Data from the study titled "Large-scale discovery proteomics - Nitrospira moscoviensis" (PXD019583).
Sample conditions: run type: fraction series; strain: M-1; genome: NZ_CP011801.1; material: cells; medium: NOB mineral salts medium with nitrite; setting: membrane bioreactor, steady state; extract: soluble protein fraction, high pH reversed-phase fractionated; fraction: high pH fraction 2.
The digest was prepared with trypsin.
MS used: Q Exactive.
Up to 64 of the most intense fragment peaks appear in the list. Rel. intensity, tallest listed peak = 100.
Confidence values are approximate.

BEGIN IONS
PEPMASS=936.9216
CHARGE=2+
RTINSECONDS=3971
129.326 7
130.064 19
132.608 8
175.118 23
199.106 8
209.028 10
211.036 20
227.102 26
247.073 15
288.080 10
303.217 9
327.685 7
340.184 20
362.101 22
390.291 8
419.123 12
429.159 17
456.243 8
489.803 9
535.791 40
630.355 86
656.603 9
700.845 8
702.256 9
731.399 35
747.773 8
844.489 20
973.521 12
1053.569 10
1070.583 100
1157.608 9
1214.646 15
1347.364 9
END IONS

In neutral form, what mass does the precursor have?
1871.829 Da, i.e. (m/z − 1.00728) × 2.

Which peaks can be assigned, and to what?
175.118,y1
199.106,internal-TP
227.102,internal-PE
247.073,internal-MD
288.080,internal-DDG
303.217,y2
340.184,internal-PEL
362.101,internal-MDD
419.123,internal-MDDG
429.159,b3
456.243,internal-PETK
535.791,y9^2
630.355,y5
731.399,y6
844.489,y7
973.521,y8
1053.569,y9-NH3
1070.583,y9
1157.608,y10
1214.646,y11

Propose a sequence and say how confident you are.
[Gln->pyro-Glu]-QWMDDGSPELTPETKR
Probability correct: 0.99

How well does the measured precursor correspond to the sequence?
Referenced to the computed m/z of 936.9253, the error is -3.9 ppm.

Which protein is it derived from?
Putative Nitrite oxidoreductase, alpha subunit (NITMOv2_4033, A0A0K2GIJ5), residues 142 to 157 (shared; other genes: 3).